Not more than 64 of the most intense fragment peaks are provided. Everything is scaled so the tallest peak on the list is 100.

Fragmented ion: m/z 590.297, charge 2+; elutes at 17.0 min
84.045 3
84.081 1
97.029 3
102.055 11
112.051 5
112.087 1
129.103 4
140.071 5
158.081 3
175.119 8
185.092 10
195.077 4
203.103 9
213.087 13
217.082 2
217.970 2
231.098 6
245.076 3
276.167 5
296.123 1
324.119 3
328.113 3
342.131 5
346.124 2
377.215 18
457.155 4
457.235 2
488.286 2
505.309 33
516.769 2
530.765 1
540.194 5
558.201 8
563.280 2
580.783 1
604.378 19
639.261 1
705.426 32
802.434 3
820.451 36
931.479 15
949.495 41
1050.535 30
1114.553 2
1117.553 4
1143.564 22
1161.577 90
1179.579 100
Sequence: ETEDTVKTTR 99%
Modifications: none; Elemental formula: C47H82N14O21; Calculated mass: 1178.5779 Da; Cleavages seen: 9 of 9; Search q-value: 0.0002; From protein: Dedicator of cytokinesis protein 10 (DOCK10, Q96BY6); Protein positions: 343-352; Measured neutral mass: 1178.579 Da; Residues the ladder does not order: none
Explained peaks: {"immonium E-18": 84.045, "immonium K-17": 84.081, "a1": 102.055, "immonium R-17": 112.087, "y1": 175.119, "a2": 203.103, "b2-18": 213.087, "DT internal": 217.082, "b2": 231.098, "ED internal": 245.076, "y2": 276.167, "TED-18 internal": 328.113, "b3-18": 342.131, "TED internal": 346.124, "y3": 377.215, "b4-18": 457.155, "y4-17": 488.286, "y4": 505.309, "y9-18^2": 516.769, "b5-18": 558.201, "y5": 604.378, "y6": 705.426, "y7": 820.451, "y8-18": 931.479, "y8": 949.495, "y9": 1050.535, "parent": 1179.579}

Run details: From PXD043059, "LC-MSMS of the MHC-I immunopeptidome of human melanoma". The sample was sourced from Homo sapiens. Sample conditions: extract: MHC class I immunoprecipitated peptides. Protease treatment was omitted before the peptides were measured. The experiment used orbitrap as its mass spectrometer.